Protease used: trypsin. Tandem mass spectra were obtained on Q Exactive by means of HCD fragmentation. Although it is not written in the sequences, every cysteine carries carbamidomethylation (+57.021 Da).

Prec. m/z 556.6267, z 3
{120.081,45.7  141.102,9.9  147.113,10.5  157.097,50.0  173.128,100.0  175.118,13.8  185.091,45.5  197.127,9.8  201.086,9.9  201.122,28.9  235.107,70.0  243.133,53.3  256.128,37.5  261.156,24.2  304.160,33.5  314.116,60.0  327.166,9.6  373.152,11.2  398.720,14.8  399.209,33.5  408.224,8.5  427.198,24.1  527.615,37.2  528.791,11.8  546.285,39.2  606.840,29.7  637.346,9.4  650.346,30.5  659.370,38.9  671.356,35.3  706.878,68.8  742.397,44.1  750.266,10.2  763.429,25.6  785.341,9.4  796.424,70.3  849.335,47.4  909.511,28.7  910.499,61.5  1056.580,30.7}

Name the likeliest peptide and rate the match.
SPAAEGVFLHLLEER
P(correct): 99%

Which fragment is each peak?
imm(F)	120.081
a2	157.097
y1	175.118
b2	185.091
int AE	201.086
int LE	243.133
b3	256.128
y2	304.160
b4	327.166
y6^2+	398.720
y14^3+	527.615
y8^2+	528.791
y4	546.285
y10^2+	606.840
y5	659.370
y11^2+	671.356
y12^2+	706.878
y13^2+	742.397
y6	796.424
y7	909.511
y8	1056.580
Probably co-isolated: SIFLELFNK (2+, m/z 555.81): y1 147.113, b2 201.122, y2 261.156, y3 408.224, y5 650.346, y6 763.429, y7 910.499